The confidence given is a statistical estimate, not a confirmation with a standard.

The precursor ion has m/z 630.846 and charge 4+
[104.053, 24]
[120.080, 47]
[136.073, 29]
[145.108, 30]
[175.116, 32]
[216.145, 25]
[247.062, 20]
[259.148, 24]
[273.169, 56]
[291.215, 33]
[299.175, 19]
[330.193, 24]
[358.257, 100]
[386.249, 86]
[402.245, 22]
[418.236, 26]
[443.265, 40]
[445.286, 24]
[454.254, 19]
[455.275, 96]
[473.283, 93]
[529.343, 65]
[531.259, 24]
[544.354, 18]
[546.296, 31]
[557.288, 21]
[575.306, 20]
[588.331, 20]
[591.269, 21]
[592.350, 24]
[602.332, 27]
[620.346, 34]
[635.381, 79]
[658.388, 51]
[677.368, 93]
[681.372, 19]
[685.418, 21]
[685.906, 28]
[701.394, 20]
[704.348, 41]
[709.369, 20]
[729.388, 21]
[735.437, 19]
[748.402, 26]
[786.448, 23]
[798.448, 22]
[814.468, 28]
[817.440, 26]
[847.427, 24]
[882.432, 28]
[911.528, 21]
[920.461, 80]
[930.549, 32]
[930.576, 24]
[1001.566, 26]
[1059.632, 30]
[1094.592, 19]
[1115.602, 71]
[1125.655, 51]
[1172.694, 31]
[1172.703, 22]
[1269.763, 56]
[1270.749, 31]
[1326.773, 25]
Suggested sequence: [iTRAQ4plex]-AGISFGAGDMVTPLEK[iTRAQ4plex]EGILAR
Conf.: confident, 99%
Also possible: n/a
Modifications: an iTRAQ 4-plex tag on the N-terminus and an iTRAQ 4-plex tag on K16
Molecular formula: C106[13C]6H186N28[15N]2O33S
Intensity explained: 60%
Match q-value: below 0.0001
Measured neutral mass: 2519.355 Da
Residues whose order the peaks leave open: G8-D9, G18-A21
Peaks accounted for: 104.053 = immonium M, 120.080 = immonium F, 145.108 = cleaved tag, 175.116 = y1+, 216.145 = b1+, 273.169 = b2+, 358.257 = a3+, 386.249 = b3+, 402.245 = int. EK[iTRAQ4plex], 445.286 = a4+, 455.275 = b4-H2O+, 473.283 = b4+, 529.343 = y5+, 592.350 = a5+, 602.332 = b5-H2O+, 620.346 = b5+, 635.381 = y10++, 658.388 = y6+, 677.368 = b6+, 685.906 = y11++, 735.437 = y12++, 748.402 = b7+, 920.461 = b9+, 930.576 = y7+, 1059.632 = y8+, 1115.602 = y20-H2O++, 1172.703 = y9+, 1269.763 = y10+

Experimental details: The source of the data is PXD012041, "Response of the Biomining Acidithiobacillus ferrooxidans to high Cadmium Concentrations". This sample is of Acidithiobacillus ferrooxidans ATCC 53993 origin. Conditions of this sample: strain: ATCC 53993; material: cells; itraq mix: control (114), adapted to 100 mM CdSO4 (115), 60 min shock in 75 mM CdSO4 (116). The peptides result from digestion with trypsin. Measured on TripleTOF 5600.